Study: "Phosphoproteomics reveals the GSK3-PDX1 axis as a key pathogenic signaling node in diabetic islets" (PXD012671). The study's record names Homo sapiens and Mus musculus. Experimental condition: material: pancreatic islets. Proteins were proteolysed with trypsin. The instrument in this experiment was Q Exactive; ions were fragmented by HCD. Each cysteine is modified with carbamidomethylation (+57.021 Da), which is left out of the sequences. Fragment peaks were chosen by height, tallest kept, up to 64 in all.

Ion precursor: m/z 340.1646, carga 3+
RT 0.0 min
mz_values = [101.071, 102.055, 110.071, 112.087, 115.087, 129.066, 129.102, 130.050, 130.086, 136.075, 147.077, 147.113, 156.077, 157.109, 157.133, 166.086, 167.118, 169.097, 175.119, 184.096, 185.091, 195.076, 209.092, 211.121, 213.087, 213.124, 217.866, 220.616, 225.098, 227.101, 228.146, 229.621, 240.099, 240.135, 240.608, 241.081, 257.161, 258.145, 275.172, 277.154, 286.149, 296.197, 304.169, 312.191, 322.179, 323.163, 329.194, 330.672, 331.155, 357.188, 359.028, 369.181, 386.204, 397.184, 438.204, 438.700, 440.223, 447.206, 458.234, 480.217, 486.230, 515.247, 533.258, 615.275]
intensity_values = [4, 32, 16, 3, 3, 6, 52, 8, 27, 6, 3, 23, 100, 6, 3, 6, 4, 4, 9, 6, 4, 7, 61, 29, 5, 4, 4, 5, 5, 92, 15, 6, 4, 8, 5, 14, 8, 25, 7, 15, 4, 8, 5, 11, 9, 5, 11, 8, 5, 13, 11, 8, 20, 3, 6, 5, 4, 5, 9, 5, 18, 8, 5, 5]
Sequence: AREEEEQK
Conf.: 0.99
Modified residues: none; Precursor mass error: -0.7 ppm; Share of listed intensity explained: 38%; Cleavages seen: 6 of 7; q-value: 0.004; From protein: 28 kDa heat- and acid-stable phosphoprotein (PDAP1, Q13442); Position in protein: 34-41; Order not shown by the fragments: A1-R2
Assignments: immonium Q at 101.071; immonium E at 102.055; immonium R-NH3 at 112.087; y_1-H2O at 129.102; y_1-NH3 at 130.086; y_1 at 147.113; b_2-NH3 at 211.121; b_2 at 228.146; y_2-H2O at 257.161; y_2-NH3 at 258.145; y_2 at 275.172; a_3 at 329.194; b_3 at 357.188; y_3-H2O at 386.204; a_4 at 458.234; b_4 at 486.230; y_4-H2O at 515.247; y_4 at 533.258; b_5 at 615.275